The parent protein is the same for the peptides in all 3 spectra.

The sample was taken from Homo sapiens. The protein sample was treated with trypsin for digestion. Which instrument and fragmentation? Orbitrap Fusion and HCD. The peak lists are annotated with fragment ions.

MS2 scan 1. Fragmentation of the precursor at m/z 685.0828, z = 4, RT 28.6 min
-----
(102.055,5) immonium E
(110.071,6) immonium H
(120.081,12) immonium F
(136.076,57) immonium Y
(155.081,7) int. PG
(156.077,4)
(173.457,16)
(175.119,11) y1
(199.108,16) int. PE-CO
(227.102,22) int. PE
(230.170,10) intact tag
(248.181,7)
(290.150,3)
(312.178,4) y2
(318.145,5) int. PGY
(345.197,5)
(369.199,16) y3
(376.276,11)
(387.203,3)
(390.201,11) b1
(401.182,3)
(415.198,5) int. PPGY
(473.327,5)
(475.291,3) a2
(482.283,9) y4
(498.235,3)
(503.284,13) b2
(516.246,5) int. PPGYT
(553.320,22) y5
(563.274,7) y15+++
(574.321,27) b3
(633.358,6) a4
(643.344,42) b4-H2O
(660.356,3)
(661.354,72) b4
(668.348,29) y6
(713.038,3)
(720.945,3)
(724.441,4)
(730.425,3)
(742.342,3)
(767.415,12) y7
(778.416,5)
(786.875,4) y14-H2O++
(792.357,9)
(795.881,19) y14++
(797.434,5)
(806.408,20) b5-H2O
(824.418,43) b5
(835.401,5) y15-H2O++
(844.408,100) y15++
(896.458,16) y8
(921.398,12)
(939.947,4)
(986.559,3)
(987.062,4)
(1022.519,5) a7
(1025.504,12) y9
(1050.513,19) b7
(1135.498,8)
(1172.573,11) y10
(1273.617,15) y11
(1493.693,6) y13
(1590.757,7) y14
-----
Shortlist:
1. [+229.1629]-C[+57.0215]LASYPEPPGYTFEEVDALGHR | very high

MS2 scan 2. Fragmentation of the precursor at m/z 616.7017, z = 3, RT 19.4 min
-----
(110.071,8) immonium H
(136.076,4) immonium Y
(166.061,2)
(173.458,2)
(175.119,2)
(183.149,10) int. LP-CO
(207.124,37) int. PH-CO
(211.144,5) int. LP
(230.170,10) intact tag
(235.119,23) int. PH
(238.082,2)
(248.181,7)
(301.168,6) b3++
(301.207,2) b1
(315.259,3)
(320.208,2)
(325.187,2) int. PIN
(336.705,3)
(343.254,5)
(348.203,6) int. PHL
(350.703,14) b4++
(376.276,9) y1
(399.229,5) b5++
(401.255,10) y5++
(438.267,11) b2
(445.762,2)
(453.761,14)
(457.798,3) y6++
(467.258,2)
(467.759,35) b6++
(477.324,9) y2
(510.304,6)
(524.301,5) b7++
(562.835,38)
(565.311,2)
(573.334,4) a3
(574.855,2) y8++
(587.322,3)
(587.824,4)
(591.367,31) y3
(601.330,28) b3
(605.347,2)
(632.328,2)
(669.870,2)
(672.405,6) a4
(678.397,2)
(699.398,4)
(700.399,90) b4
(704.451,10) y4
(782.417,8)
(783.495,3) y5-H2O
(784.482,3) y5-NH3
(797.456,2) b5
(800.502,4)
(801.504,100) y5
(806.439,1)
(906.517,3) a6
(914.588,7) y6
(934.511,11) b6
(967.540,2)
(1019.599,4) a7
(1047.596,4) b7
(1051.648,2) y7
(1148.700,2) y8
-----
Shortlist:
1. [+229.1629]-AHYVPHLPINTK[+229.1629] | very high

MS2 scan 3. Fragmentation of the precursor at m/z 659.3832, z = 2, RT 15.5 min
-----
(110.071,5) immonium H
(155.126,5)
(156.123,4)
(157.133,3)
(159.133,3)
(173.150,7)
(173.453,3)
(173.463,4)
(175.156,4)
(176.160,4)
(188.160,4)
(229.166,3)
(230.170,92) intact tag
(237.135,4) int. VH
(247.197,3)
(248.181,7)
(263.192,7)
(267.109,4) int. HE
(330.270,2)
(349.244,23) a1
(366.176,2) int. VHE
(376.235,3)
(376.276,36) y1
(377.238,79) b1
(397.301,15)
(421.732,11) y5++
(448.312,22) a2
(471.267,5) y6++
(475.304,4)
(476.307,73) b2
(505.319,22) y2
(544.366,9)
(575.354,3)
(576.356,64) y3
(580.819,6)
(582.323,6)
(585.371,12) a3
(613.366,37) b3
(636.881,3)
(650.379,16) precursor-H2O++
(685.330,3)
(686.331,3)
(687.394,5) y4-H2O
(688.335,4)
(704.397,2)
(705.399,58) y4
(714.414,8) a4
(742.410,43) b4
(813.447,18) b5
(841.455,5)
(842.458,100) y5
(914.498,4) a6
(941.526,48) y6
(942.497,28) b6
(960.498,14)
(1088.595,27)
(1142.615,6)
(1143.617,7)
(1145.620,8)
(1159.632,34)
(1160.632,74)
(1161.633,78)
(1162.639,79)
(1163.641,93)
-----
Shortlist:
1. [+229.1629]-FVHEAEK[+229.1629] | very high

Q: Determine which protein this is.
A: Stabilizer of axonemal microtubules 1 (SAXO1, Q8IYX7).

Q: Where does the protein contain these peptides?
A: FVHEAEK (220-226), AHYVPHLPINTK (376-387), CLASYPEPPGYTFEEVDALGHR (420-441).

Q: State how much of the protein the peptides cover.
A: They account for 41 of the protein's 474 residues (9%).